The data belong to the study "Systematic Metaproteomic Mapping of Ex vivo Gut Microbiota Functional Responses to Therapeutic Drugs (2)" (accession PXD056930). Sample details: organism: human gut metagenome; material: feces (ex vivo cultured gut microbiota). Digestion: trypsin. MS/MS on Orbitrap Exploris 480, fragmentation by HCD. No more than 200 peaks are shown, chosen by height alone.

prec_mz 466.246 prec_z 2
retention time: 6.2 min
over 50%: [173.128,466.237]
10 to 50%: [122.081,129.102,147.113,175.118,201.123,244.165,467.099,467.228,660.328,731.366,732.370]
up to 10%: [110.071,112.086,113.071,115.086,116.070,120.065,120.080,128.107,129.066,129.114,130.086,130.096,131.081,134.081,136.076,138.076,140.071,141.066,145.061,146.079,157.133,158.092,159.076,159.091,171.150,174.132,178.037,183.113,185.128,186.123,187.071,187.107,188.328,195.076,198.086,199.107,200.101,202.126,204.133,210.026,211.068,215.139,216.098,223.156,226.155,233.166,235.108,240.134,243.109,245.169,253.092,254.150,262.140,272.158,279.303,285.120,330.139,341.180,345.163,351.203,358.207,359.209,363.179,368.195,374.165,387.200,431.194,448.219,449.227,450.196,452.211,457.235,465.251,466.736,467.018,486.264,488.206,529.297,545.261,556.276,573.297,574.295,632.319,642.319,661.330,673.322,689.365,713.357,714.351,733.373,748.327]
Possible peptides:
* SLASSQNPK	very strong
Modifications: none
Monoisotopic mass: 930.4771 Da
Intensity explained: 53%
Bond coverage: 7 of 8
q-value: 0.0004
Neutral mass: 930.477 Da
Order taken from the database: S1-L2
Peak identities: 173.128: a2+, 731.366: y7+, 129.102: y1-H2O+, 201.123: b2+, 244.165: y2+, 660.328: y6+, 147.113: y1+, 732.370: y7+ M+1, 174.132: a2+ M+1, 573.297: y5+, 358.207: y3+, 130.086: y1-NH3+, 159.076: internal AS, 661.330: y6+ M+1, 226.155: y2-H2O+, 713.357: y7-H2O+, 157.133: internal LA-CO, 341.180: b4-H2O+, 216.098: internal SQ, 457.235: parent-H2O++, 574.295: y5+ M+1, 185.128: internal LA, 202.126: b2+ M+1, 374.165: internal ASSQ, 733.373: y7+ M+2, 254.150: b3-H2O+, 243.109: internal QN, 131.081: internal AS-CO, 183.113: b2-H2O+, 272.158: b3+, 141.066: internal AS-H2O, 642.319: y6-H2O+, 198.086: internal SQ-H2O, 556.276: b6-H2O+, 330.139: internal SQN, 359.209: y3+ M+1, 486.264: y4+, 245.169: y2+ M+1